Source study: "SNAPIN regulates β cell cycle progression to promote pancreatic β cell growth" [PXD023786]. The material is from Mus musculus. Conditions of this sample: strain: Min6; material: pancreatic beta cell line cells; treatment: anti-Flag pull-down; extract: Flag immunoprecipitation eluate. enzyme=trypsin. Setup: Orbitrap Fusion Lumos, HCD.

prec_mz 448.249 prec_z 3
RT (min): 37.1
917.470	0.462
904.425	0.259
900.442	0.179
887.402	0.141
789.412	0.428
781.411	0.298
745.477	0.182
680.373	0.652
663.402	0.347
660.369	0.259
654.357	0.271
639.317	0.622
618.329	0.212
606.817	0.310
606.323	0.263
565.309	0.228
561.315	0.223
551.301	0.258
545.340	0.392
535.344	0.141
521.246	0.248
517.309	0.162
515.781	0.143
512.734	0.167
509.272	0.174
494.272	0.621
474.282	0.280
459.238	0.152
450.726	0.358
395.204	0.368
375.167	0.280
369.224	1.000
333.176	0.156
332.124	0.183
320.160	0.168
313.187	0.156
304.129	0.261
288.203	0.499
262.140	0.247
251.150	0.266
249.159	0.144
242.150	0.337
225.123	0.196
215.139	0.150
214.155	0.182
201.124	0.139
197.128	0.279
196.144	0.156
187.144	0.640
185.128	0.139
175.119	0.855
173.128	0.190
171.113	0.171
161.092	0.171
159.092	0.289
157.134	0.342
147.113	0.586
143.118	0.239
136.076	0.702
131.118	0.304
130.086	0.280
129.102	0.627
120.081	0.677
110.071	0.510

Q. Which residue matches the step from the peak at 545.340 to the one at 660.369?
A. It works out to 115.029, which fits aspartate (D) (residue mass 115.027).

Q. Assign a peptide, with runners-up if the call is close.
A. IQALQEDLREK [confident]

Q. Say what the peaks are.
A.
  129.102 y1-H2O+
  130.086 y1-NH3+
  147.113 y1+
  214.155 a2+
  225.123 b2-NH3+
  242.150 b2+
  313.187 b3+
  450.726 y7-NH3++
  459.238 y7++
  515.781 y8++
  545.340 y4+
  551.301 y9++
  606.323 y10-H2O++
  606.817 y10-NH3++
  660.369 y5+
  789.412 y6+
  900.442 y7-NH3+
  917.470 y7+